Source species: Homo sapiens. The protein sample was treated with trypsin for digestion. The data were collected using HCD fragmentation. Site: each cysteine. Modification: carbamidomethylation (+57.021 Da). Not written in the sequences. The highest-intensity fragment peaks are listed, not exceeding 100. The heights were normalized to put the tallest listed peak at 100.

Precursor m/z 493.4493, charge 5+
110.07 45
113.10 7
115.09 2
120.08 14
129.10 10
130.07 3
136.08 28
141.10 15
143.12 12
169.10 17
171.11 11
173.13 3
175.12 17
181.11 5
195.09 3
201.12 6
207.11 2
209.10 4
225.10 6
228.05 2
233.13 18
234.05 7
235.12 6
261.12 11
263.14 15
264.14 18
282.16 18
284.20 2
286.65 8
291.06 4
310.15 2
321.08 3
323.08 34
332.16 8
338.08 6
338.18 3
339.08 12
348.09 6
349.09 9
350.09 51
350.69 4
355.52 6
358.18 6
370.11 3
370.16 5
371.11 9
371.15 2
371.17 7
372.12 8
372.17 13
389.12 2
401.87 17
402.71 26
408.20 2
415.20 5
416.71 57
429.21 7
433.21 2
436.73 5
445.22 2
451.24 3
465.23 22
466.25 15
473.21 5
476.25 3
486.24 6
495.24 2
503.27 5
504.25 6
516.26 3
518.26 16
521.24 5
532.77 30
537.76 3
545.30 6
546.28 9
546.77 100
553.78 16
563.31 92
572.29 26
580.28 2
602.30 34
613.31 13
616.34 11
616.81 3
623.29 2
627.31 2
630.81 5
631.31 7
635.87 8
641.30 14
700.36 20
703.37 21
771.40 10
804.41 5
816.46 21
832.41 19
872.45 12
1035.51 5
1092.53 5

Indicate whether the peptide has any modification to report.
No, there is none to report.

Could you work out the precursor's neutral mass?
Computed: 2462.210 Da. Method: (m/z − 1.00728) × 5.

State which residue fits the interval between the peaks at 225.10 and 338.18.
Difference 113.08, in line with leucine or isoleucine (L/I) (residue mass 113.08).

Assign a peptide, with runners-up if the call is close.
1) HSLPHPYPYPAPAYTAHPPGHR (confidence 0.99)

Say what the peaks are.
175.12: y1, 466.25: y4, 563.31: y5, 282.16: y5++, 700.36: y6, 350.69: y6++, 771.40: y7, 872.45: y8, 436.73: y8++, 1035.51: y9, 518.26: y9++, 553.78: y10++, 602.30: y11++, 401.87: y11+++, 631.31: y17+++, 225.10: b2, 338.18: b3, 572.29: b5, 286.65: b5++, 832.41: b7, 416.71: b7++, 465.23: b8++, 1092.53: b9, 546.77: b9++, 630.81: b11++, 546.28: y5-NH3, 537.76: b9-H2O++, 804.41: a7, 141.10: PA-CO internal, 169.10: PA internal, 173.13: SL-CO internal, 181.11: AH-CO internal, 195.09: GH internal, 201.12: SL internal, 209.10: AH internal, 233.13: PY-CO internal, 235.12: PH internal, 261.12: PY internal, 310.15: TAH internal, 332.16: YPA internal, 358.18: PYP internal, 429.21: PYPA internal, 433.21: PAYT internal, 473.21: YTAH internal, 495.24: PHPY internal, 504.25: PAYTA internal, 521.24: PYPY internal, 641.30: PAYTAH internal, 110.07: Imm-H, 136.08: Imm-Y

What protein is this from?
Lysine-specific demethylase 6B (KDM6B, O15054), residues 307 to 328.